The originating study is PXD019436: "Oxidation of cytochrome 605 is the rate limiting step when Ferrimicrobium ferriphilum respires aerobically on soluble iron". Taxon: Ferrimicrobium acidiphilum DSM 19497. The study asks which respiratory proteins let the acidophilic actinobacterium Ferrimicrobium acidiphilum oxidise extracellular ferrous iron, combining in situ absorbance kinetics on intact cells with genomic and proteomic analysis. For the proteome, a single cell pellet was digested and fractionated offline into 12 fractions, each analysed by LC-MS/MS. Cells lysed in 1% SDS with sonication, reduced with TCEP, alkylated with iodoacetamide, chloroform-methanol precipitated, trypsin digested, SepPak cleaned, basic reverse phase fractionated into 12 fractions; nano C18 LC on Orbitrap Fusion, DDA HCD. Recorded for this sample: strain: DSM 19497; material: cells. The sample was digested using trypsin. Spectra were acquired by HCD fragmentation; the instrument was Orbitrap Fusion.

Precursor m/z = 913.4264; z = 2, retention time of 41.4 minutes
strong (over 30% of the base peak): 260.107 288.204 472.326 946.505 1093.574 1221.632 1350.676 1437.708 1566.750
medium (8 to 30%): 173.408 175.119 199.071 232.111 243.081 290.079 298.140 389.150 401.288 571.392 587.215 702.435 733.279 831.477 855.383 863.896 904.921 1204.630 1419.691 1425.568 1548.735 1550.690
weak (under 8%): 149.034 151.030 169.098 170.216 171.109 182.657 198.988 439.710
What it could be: {"VC[Carbamidomethyl]ESEQFDEMVAILR": "almost certain"}
Elemental formula: C77H124N20O27S2
Calculated monoisotopic mass: 1824.8386 Da
Precursor mass error: -0.2 ppm
Bonds covered: 14 of 14
From protein: L-lysine--8-amino-7-oxononanoate transaminase (bioK1, A0A0D8FYE0)
Protein positions: 429-443
Organism: Ferrimicrobium acidiphilum
Peptide ends: one end was not made by the enzyme
Fragment matches:
175.119,y1
288.204,y2
401.288,y3
472.326,y4
571.392,y5
702.435,y6
831.477,y7
946.505,y8
1093.574,y9
1221.632,y10
1350.676,y11
1437.708,y12
1566.750,y13
863.896,y14^2
260.107,b2
389.150,b3
733.279,b6
1425.568,b12
1419.691,y12-H2O
1548.735,y13-H2O
855.383,y14-NH3^2
587.215,b5-H2O
232.111,a2
904.921,prec-NH3^2
290.079,internal C[Carbamidomethyl]E